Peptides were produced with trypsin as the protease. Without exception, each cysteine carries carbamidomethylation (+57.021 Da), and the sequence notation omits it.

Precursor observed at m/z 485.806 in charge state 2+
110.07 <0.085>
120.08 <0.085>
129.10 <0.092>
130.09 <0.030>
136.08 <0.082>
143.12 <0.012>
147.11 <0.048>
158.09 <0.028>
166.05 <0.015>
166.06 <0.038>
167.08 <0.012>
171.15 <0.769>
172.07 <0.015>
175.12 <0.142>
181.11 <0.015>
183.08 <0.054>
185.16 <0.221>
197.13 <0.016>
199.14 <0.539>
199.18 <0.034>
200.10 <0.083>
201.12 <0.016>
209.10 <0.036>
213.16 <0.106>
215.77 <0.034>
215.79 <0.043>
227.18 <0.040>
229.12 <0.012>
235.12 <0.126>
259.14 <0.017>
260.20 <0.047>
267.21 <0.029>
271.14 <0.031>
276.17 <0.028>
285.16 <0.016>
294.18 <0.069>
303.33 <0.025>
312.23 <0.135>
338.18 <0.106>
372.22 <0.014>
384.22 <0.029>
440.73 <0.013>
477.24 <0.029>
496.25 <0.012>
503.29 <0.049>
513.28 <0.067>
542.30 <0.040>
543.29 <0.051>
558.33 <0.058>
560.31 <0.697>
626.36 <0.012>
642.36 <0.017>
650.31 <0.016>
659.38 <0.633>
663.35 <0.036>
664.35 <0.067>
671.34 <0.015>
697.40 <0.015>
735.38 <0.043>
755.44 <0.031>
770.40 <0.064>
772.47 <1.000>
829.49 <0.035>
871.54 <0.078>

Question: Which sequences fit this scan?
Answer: VVLVGNLTR - 99%

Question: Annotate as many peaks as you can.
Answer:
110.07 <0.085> ?
120.08 <0.085> ?
129.10 <0.092> ?
130.09 <0.030> ?
136.08 <0.082> ?
143.12 <0.012> ?
147.11 <0.048> ?
158.09 <0.028> y_1-NH3
166.05 <0.015> ?
166.06 <0.038> ?
167.08 <0.012> ?
171.15 <0.769> a_2
172.07 <0.015> internal GN
175.12 <0.142> y_1
181.11 <0.015> ?
183.08 <0.054> ?
185.16 <0.221> internal VL-CO
197.13 <0.016> ?
199.14 <0.539> b_2
199.18 <0.034> ?
200.10 <0.083> ?
201.12 <0.016> ?
209.10 <0.036> ?
213.16 <0.106> internal VL
215.77 <0.034> ?
215.79 <0.043> ?
227.18 <0.040> ?
229.12 <0.012> ?
235.12 <0.126> ?
259.14 <0.017> y_2-NH3
260.20 <0.047> ?
267.21 <0.029> ?
271.14 <0.031> internal VGN
276.17 <0.028> y_2
285.16 <0.016> internal GNL
294.18 <0.069> ?
303.33 <0.025> ?
312.23 <0.135> b_3
338.18 <0.106> ?
372.22 <0.014> y_3-NH3
384.22 <0.029> internal LVGN
440.73 <0.013> ?
477.24 <0.029> ?
496.25 <0.012> ?
503.29 <0.049> y_4
513.28 <0.067> ?
542.30 <0.040> y_5-H2O
543.29 <0.051> y_5-NH3
558.33 <0.058> ?
560.31 <0.697> y_5
626.36 <0.012> ?
642.36 <0.017> y_6-NH3
650.31 <0.016> ?
659.38 <0.633> y_6
663.35 <0.036> ?
664.35 <0.067> ?
671.34 <0.015> ?
697.40 <0.015> ?
735.38 <0.043> ?
755.44 <0.031> y_7-NH3
770.40 <0.064> ?
772.47 <1.000> y_7
829.49 <0.035> ?
871.54 <0.078> y_8

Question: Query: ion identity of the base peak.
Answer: Ion: y_7. m/z: 772.47. Corresponds to the last 7 residues (LVGNLTR), charge 1+.